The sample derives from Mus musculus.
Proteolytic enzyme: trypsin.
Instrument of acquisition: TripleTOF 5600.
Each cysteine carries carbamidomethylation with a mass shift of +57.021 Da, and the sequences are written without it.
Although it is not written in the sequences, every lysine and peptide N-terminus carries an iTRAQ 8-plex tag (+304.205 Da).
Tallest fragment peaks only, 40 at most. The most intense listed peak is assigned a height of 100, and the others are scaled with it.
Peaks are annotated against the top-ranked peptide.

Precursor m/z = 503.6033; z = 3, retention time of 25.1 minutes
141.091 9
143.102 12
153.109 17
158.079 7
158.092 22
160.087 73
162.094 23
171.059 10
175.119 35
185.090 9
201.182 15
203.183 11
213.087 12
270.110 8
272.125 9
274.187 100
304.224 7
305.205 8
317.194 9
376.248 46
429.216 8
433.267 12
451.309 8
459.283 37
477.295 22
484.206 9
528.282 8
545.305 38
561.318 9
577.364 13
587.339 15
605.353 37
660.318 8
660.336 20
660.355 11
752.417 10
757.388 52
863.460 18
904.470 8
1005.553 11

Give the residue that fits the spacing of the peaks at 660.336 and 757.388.
The match is proline (P): gap 97.052, residue mass 97.053.

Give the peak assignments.
158.092	y1-NH3
175.119	y1
213.087	internal PD
270.110	internal PDG
272.125	internal DGV
274.187	y2
376.248	b1
459.283	b2-H2O
477.295	b2
484.206	internal PDGVD
528.282	y5-NH3
545.305	y5
577.364	a3
587.339	b3-H2O
605.353	b3
660.336	y6
752.417	b4
757.388	y7
904.470	y8

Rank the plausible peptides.
ATQFPDGVDVR
Confidence: confident
Next best: none found

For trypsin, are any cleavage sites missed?
There are none.

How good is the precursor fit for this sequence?
The calculated m/z comes out at 503.6052, for an error of -3.8 ppm.